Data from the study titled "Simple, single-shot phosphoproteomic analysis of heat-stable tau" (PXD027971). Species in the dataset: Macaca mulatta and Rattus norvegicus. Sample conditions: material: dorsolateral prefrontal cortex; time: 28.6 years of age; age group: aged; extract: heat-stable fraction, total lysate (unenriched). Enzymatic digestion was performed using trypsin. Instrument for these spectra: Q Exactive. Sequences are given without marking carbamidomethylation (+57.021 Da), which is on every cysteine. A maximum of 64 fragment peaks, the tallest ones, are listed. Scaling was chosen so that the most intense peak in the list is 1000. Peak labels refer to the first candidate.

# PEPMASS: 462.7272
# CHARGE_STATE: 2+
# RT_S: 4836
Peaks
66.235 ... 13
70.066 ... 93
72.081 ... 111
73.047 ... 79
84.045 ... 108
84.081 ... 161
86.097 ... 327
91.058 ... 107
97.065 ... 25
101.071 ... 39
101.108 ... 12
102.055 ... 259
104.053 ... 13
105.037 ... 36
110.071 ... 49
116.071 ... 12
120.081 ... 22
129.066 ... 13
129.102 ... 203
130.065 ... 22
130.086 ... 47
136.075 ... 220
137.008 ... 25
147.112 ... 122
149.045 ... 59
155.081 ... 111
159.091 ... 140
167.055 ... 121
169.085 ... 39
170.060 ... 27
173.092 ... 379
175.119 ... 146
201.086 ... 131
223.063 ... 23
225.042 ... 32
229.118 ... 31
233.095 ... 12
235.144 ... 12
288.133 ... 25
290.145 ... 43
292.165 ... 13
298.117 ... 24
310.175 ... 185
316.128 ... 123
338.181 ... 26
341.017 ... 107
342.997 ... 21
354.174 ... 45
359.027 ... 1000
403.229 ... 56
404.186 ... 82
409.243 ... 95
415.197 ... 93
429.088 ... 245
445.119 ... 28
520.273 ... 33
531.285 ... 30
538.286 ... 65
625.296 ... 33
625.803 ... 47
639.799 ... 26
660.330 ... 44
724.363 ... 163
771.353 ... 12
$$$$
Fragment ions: y1+ +K at 147.112, y2+ +Y at 310.175, y3+ +V at 409.243, y4+ +E at 538.286, y5+ +W at 724.363, b2+ +AE at 201.086, y1-H2O+ at 129.102, y1-NH3+ at 130.086, y2-H2O+ at 292.165, y4-H2O+ at 520.273, y5-NH3++ at 354.174, a2+ at 173.092, int. WEV at 415.197, immonium V at 72.081, immonium E-H2O at 84.045, immonium K-NH3 at 84.081, immonium K at 101.108, immonium E at 102.055, immonium Y at 136.075, immonium W at 159.091
Call: AEWEVYK
Estimated probability: 0.99
Lower-ranked matches: -
Modified residues: none | Formula: C44H61N9O13 | Precursor error: +1.0 ppm | Explained intensity: 43% | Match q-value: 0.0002 | Residues whose order the peaks leave open: A1-E2